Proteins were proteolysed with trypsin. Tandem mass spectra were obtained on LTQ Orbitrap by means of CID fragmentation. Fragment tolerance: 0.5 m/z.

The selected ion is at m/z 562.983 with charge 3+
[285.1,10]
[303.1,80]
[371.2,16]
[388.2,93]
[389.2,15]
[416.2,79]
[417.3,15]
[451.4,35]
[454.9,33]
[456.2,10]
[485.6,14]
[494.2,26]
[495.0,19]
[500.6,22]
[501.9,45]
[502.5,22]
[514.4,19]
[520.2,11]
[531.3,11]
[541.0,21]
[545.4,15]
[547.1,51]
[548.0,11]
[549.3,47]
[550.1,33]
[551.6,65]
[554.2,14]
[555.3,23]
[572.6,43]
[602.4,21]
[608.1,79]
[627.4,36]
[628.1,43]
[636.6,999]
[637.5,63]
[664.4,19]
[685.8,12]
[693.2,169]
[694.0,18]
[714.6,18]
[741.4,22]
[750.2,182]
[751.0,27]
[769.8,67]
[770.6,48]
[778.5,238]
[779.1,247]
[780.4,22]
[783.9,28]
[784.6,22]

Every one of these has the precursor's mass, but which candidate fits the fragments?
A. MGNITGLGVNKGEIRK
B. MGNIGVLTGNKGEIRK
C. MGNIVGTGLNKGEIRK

Candidate B: MGNIGVLTGNKGEIRK. Compare the matched b and y ions: 10 for A, 14 for B and 10 for C.

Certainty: 0.99
Interpreted peaks:
| m/z | ion |
|---|---|
| 636.6 | y12^2 or b13^2 |
| 778.5 | y15^2 |
| 750.2 | y14^2 |
| 693.2 | y13^2 or b14^2 |
| 388.2 | a4 |
| 303.1 | y2 or b3 |
| 608.1 | y11^2 |
| 501.9 | y9^2 |
| 451.4 | y8^2 |
| 555.3 | b6-NH3 |
| 602.4 | y5 |